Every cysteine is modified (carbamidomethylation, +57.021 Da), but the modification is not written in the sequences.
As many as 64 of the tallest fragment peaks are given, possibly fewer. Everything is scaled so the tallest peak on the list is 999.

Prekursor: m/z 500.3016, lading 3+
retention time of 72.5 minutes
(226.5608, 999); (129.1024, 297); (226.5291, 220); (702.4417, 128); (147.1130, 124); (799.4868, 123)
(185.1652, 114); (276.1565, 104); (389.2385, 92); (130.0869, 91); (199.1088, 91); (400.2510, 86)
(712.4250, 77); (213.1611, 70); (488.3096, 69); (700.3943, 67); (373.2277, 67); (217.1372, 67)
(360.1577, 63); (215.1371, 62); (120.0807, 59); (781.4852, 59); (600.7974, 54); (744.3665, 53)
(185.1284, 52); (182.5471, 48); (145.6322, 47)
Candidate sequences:
1. LKMLDVPTLVIEK (confidence 0.99)
Mods: none | Calculated mass: 1497.8840 Da | Intensity explained: 39% | Bonds covered: 7 of 12 | Neutral mass: 1497.883 Da
Fragment annotation: 129.1024 = y1-H2O, 130.0869 = y1-NH3, 147.1130 = y1, 276.1565 = y2, 360.1577 = MLD internal, 373.2277 = b3, 389.2385 = y3, 400.2510 = y7²⁺, 488.3096 = y4, 702.4417 = y6, 781.4852 = y7-H2O, 799.4868 = y7

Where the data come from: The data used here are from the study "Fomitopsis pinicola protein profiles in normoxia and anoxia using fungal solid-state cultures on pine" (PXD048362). The specimen is from Fomitopsis pinicola. Protease used: trypsin. Source instrument: Orbitrap Exploris 480.